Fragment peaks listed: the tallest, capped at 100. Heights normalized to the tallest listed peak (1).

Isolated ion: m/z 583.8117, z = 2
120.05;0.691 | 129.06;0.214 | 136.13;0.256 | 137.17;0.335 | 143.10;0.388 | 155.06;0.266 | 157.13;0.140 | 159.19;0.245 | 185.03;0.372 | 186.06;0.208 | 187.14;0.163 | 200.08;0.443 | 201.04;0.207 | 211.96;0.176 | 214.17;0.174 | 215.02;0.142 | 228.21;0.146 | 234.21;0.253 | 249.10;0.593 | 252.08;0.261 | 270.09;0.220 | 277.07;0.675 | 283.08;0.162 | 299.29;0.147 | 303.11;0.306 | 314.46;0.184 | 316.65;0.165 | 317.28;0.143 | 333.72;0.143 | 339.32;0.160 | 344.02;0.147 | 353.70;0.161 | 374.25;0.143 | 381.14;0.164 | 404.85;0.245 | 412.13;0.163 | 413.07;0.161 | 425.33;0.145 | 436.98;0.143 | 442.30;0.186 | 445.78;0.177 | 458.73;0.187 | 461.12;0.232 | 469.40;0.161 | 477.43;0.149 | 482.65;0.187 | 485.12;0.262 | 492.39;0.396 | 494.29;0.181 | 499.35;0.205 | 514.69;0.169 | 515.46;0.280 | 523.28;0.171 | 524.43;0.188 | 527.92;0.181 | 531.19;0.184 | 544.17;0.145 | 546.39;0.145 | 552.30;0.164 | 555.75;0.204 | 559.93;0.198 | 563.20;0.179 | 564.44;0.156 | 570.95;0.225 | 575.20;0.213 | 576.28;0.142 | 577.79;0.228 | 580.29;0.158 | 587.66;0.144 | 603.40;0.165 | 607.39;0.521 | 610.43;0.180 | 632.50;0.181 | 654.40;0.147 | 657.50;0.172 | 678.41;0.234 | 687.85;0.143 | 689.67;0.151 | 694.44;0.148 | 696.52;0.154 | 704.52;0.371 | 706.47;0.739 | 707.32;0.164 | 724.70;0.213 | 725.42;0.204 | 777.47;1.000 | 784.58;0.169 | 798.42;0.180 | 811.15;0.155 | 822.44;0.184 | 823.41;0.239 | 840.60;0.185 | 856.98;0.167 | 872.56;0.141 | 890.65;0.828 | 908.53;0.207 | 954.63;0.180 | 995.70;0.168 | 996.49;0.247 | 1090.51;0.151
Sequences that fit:
1) FELAVDAVHR(+10.01) (confident, 99%)
Modifications: a heavy SILAC label on R10; Formula: C46[13C]6H81N11[15N]4O15; Calculated monoisotopic mass: 1165.6119 Da; Mass error: -2.6 ppm; Share of listed intensity explained: 23%; Protein: Ataxin-2-like protein (ATXN2L, Q8WWM7); Protein positions: 156-165; Taxon: Homo sapiens; Residues whose order the peaks leave open: F1-E2, A7-H9
Assignments: y7 = 777.47 | y8 = 890.65 | y6 = 706.47 | b2 = 277.07 | a2 = 249.10 | y5 = 607.39 | y4 = 492.39 | y1 = 185.03 | y6 iso1 = 707.32 | y8-H2O = 872.56

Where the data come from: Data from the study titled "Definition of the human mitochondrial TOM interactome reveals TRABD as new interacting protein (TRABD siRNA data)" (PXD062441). Sampled organism(s): Homo sapiens. Experimental condition: strain: HEK293 Flp-In T-REx; material: whole cell lysate; medium: SILAC DMEM high glucose with 10% dialyzed FBS; time: 72 h after siRNA transfection; silac mix: TRABD siRNA versus non-targeting siRNA. The peptides come from proteins digested with trypsin. MS/MS on Orbitrap Ascend, fragmentation by HCD. Fragment masses are of low resolution, good to about 0.5 m/z.